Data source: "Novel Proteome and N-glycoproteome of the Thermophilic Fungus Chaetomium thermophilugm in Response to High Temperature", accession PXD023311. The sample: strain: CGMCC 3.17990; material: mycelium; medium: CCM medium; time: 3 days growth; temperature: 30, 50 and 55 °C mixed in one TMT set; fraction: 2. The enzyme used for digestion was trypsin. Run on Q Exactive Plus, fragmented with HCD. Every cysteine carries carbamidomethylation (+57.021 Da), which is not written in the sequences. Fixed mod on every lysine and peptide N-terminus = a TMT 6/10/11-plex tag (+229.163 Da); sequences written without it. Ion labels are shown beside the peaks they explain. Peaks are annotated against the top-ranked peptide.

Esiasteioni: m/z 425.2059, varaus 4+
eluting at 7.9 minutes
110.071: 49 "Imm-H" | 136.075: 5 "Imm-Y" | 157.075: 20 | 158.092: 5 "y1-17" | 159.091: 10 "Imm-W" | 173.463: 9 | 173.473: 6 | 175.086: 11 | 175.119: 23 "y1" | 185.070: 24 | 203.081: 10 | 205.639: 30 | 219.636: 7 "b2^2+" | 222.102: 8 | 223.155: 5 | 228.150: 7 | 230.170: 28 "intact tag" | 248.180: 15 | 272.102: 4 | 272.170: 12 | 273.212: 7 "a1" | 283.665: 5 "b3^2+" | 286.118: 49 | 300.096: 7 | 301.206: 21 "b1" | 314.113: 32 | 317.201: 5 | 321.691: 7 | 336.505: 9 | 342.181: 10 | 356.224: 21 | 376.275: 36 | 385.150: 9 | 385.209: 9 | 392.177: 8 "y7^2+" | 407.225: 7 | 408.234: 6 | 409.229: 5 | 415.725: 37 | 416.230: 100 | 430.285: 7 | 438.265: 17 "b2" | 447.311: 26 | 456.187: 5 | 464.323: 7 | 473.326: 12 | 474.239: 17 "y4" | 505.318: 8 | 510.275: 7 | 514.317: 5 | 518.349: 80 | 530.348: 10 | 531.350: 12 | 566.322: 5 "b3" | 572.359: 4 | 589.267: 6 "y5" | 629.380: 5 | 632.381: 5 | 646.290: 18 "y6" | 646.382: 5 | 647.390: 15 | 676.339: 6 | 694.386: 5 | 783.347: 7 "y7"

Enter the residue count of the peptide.
Residues: 12.

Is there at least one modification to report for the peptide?
None to report.

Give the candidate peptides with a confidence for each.
#1 AHQYWHGDGQNR | 99%

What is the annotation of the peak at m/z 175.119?
m/z 175.119, ion y1, the last residue (R), charge 1+.